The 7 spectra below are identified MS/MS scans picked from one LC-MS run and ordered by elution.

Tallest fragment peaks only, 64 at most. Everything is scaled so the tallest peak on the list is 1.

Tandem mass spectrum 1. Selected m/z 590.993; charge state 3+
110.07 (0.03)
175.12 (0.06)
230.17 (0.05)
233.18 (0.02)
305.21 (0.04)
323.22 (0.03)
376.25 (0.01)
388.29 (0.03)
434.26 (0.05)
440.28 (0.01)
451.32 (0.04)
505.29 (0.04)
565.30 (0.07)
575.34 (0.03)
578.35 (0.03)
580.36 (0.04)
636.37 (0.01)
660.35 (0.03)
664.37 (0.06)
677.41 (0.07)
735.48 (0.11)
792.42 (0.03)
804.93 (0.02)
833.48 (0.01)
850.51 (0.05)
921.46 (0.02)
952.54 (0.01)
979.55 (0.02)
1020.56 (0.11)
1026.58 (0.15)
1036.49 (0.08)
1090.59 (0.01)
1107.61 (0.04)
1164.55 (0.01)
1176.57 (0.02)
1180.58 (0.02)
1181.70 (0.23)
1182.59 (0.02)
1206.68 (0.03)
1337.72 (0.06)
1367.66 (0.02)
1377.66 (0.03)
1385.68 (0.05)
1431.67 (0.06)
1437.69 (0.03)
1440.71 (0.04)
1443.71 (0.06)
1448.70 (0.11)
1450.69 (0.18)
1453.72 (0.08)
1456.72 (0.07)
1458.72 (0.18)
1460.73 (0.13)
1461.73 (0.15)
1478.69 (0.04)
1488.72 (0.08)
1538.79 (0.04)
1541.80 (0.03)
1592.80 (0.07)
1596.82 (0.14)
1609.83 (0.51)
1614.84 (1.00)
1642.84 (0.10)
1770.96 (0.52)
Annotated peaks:
y1	175.12
y3	735.48
y4	850.51
y5	979.55
y6	1107.61
y7	1206.68
y8	1337.72
b1	434.26
b2	565.30
b3	664.37
b4	792.42
b5	921.46
b6	1036.49
b7	1164.55
y4-NH3	833.48
y6-NH3	1090.59
a3	636.37
prec	1770.96
cleaved tag	305.21
Best candidate: (tmtpro)-EMVQEDQK(tmtpro)R [fairly high, 90%]
Mods: a TMTpro tag on the N-terminus and a TMTpro tag on K8; Formula: C62[13C]14H129N17[15N]4O24S; Bonds covered: 8 of 8; Observed mass: 1769.957 Da

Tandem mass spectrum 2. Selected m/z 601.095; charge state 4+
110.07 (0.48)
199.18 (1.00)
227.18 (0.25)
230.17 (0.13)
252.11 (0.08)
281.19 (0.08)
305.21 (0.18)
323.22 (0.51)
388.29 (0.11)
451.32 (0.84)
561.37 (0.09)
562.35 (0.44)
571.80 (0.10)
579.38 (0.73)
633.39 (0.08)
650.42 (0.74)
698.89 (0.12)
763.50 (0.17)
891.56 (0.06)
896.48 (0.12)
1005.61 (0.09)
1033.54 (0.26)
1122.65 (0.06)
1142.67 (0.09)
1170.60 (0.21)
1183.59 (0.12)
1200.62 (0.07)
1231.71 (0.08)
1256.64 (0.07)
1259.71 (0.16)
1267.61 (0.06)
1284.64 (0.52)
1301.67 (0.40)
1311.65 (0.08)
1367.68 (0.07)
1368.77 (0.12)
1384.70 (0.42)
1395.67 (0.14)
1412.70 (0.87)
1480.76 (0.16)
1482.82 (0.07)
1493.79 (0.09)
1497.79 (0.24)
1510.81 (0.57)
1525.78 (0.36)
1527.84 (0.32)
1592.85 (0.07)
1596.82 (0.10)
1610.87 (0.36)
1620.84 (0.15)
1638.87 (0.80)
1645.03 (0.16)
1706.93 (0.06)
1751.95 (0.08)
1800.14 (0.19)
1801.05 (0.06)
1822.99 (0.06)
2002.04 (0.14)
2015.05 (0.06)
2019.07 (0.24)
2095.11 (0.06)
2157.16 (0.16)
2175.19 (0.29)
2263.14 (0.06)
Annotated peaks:
y1	451.32
y2	579.38
y3	650.42
y4	763.50
y5	891.56
y7	1142.67
b7	1122.65
b8	1259.71
b9^2	698.89
b10	1510.81
b11	1638.87
b12	1751.95
b13	1822.99
y2-H2O	561.37
y2-NH3	562.35
y3-NH3	633.39
b10-NH3	1493.79
a8	1231.71
a11	1610.87
H immonium	110.07
cleaved tag	305.21
Best candidate: (tmtpro)-LITQTFNHHNQLAQK(tmtpro) [high, 99%]
Mods: a TMTpro tag on the N-terminus and a TMTpro tag on K15; Formula: C95[13C]14H175N27[15N]4O29; Bonds covered: 8 of 14; Observed mass: 2400.351 Da

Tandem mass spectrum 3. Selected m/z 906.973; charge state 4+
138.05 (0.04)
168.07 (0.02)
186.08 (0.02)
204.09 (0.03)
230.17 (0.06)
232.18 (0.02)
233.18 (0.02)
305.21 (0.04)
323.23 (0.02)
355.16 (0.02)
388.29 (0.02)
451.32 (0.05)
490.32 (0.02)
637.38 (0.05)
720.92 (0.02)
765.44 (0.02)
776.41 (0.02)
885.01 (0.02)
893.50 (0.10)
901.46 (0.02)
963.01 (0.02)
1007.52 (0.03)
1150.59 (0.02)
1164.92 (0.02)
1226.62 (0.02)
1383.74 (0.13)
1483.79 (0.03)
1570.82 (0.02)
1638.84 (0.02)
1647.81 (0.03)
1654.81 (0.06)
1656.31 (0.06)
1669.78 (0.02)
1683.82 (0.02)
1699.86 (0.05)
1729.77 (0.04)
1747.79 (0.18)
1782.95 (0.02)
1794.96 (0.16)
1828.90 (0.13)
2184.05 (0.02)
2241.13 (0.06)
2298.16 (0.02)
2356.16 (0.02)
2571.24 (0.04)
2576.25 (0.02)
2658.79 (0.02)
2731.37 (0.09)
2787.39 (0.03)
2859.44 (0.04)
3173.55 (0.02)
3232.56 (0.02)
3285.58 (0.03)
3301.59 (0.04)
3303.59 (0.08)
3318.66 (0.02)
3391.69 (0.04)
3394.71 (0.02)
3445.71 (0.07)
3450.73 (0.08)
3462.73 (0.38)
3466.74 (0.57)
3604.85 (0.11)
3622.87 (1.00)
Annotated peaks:
y1	451.32
y3	637.38
y4	765.44
y6	893.50
y8^2	720.92
y12^2	963.01
b3^2	490.32
b6	1383.74
cleaved tag	305.21
Best candidate: (tmtpro)-LK(tmtpro)EC(cam)EDTSEEPEEK(tmtpro)DGAQGEK(tmtpro) [fairly high, 90%]
Mods: a TMTpro tag on the N-terminus, a TMTpro tag on K2, carbamidomethylation on C4, a TMTpro tag on K14 and a TMTpro tag on K21; Formula: C128[13C]28H254N30[15N]8O56S; Bonds covered: 8 of 20; Observed mass: 3623.863 Da

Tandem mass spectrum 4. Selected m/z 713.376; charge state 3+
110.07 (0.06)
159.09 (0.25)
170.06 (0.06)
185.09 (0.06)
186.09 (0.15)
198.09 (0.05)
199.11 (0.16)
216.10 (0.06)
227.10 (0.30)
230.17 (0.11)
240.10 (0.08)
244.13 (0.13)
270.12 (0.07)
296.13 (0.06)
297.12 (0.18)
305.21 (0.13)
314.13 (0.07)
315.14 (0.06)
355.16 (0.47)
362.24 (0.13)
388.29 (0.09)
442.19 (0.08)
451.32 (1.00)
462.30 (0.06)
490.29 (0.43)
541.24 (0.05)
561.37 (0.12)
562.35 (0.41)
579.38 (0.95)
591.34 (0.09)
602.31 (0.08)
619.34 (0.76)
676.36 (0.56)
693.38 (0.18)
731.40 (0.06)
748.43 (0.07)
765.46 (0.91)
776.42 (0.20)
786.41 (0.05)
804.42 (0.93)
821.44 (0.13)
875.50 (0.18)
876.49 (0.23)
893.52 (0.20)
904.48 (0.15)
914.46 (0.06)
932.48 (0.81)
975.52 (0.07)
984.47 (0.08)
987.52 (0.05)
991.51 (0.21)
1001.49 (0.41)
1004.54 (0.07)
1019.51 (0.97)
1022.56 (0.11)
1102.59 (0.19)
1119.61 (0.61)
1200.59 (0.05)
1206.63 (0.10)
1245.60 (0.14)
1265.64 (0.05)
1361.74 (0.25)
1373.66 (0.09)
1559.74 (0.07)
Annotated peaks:
y1	451.32
y2	579.38
y3	765.46
y4	893.52
y5	1022.56
y6	1119.61
y7	1206.63
b1	362.24
b2	490.29
b3	619.34
b4	676.36
b5	804.42
b6	932.48
b7	1019.51
b9	1245.60
b10	1373.66
b11	1559.74
y2-H2O	561.37
y2-NH3	562.35
y3-NH3	748.43
y4-H2O	875.50
y4-NH3	876.49
y5-H2O	1004.54
y6-NH3	1102.59
b3-NH3	602.31
b5-H2O	786.41
b6-H2O	914.46
b7-H2O	1001.49
a2	462.30
a3	591.34
a5	776.42
a6	904.48
a7	991.51
int. SP	185.09
int. GQ	186.09
int. QS-H2O	198.09
int. PE-CO	199.11
int. QS	216.10
int. PE	227.10
int. SPE	314.13
int. QW	315.14
int. PEQ	355.16
int. QSPE	442.19
int. PEQW	541.24
W immonium	159.09
cleaved tag	305.21
Best candidate: (tmtpro)-GQEGQQSPEQWQK(tmtpro) [high, 99%]
Mods: a TMTpro tag on the N-terminus and a TMTpro tag on K13; Formula: C80[13C]14H146N22[15N]4O30; Bonds covered: 12 of 12; Observed mass: 2137.106 Da

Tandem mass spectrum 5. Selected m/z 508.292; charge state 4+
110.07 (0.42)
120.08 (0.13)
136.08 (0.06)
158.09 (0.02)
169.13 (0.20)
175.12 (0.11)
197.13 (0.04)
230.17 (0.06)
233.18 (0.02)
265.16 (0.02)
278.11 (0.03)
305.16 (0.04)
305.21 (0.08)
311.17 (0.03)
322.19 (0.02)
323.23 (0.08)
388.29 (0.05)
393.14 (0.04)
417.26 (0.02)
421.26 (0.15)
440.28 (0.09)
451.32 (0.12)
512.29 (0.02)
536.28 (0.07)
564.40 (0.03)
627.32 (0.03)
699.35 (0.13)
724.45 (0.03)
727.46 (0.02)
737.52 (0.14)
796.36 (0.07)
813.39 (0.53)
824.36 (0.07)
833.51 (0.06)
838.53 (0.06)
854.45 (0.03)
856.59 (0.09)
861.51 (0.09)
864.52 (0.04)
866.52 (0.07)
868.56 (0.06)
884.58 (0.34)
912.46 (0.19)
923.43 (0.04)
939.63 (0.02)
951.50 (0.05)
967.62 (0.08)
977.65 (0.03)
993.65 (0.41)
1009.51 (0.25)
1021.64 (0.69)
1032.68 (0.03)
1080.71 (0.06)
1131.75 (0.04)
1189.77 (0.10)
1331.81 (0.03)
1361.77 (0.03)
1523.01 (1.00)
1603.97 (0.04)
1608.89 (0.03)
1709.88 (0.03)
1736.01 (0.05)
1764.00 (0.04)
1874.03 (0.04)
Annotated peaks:
y1	175.12
y2	322.19
y3	421.26
y4	536.28
y5	699.35
y6	813.39
y7	912.46
y8	1009.51
b1	737.52
b2	884.58
b3	1021.64
b6	1331.81
y1-NH3	158.09
y2-NH3	305.16
y6-NH3	796.36
a2	856.59
a3	993.65
int. PV-CO	169.13
int. PV	197.13
int. NY	278.11
int. PVN	311.17
int. NYD	393.14
H immonium	110.07
F immonium	120.08
Y immonium	136.08
cleaved tag	305.21
Best candidate: (tmtpro)-K(tmtpro)FHPVNYDVFR [high, 99%]
Mods: a TMTpro tag on the N-terminus and a TMTpro tag on K1; Formula: C84[13C]14H146N20[15N]4O22; Bonds covered: 10 of 10; Observed mass: 2029.139 Da

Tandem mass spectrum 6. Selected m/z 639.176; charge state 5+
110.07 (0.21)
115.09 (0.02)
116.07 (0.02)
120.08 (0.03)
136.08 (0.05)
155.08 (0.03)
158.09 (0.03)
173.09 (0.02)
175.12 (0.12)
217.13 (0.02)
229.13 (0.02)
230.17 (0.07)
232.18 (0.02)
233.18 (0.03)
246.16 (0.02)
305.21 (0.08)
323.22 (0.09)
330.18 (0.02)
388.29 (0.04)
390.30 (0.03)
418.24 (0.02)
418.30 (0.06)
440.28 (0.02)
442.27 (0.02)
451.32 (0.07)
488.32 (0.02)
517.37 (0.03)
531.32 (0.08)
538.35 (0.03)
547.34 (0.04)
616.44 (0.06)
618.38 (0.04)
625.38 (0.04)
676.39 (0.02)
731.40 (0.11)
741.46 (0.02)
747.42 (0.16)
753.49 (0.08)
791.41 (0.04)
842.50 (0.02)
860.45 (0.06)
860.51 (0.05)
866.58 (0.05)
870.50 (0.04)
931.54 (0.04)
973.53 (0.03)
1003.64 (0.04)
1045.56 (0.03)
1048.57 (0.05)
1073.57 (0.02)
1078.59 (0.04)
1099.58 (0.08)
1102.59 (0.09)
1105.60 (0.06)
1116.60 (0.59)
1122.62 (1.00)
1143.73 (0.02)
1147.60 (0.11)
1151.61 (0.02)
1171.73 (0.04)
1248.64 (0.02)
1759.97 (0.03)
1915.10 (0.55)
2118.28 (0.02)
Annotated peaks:
y1	451.32
y2	538.35
y3	625.38
b1	418.30
b2	517.37
b3	616.44
b4	753.49
b5	866.58
b6	1003.64
b8	1171.73
a1	390.30
a8	1143.73
H immonium	110.07
F immonium	120.08
cleaved tag	305.21
Best candidate: (tmtpro)-IVVHLHPAPPNK(tmtpro)EPGPFQSSK(tmtpro) [high, 99%]
Mods: a TMTpro tag on the N-terminus, a TMTpro tag on K12 and a TMTpro tag on K21; Formula: C129[13C]21H238N32[15N]6O37; Bonds covered: 10 of 20; Observed mass: 3190.844 Da

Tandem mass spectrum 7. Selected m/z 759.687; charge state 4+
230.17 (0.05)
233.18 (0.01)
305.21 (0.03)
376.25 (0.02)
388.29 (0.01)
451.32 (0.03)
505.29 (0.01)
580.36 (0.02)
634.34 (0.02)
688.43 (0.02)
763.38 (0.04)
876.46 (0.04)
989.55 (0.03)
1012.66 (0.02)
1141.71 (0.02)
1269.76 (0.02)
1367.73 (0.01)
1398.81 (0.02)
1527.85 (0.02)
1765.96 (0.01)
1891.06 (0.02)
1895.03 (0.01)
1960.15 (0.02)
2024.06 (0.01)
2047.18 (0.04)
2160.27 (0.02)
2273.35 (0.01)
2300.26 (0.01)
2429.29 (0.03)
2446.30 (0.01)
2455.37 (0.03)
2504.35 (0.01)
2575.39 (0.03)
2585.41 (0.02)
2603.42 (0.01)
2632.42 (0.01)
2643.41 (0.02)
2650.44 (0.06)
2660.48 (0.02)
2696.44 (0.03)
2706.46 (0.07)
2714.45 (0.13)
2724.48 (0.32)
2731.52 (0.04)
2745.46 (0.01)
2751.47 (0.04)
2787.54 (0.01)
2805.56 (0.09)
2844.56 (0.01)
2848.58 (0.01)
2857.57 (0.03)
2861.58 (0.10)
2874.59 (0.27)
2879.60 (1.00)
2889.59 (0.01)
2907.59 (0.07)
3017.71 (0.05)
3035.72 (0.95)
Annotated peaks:
y1	451.32
y2	580.36
y3	1012.66
y4	1141.71
y5	1269.76
y6	1398.81
y7	1527.85
y8	1960.15
y9	2047.18
y10	2160.27
y11	2273.35
y14	2660.48
b1	376.25
b2	505.29
b3	634.34
b4	763.38
b5	876.46
b6	989.55
b11	1895.03
b12	2024.06
b14	2585.41
prec	3035.72
cleaved tag	305.21
Best candidate: (tmtpro)-AEEELLSK(tmtpro)EEQEK(tmtpro)EK(tmtpro) [fairly high, 90%]
Mods: a TMTpro tag on the N-terminus, a TMTpro tag on K8, a TMTpro tag on K13 and a TMTpro tag on K15; Formula: C108[13C]28H227N23[15N]8O44; Bonds covered: 14 of 14; Observed mass: 3034.719 Da

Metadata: Organism: Rattus norvegicus. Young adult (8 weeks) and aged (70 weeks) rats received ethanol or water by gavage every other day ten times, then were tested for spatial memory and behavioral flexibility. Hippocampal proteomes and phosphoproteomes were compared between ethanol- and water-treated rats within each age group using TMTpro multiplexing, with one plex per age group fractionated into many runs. The sample: material: hippocampus; time: young adult (8 weeks old at start); tmt mix: ethanol gavage and water gavage rats; fraction: 18. The sample was digested using trypsin. The data come from Q Exactive HF.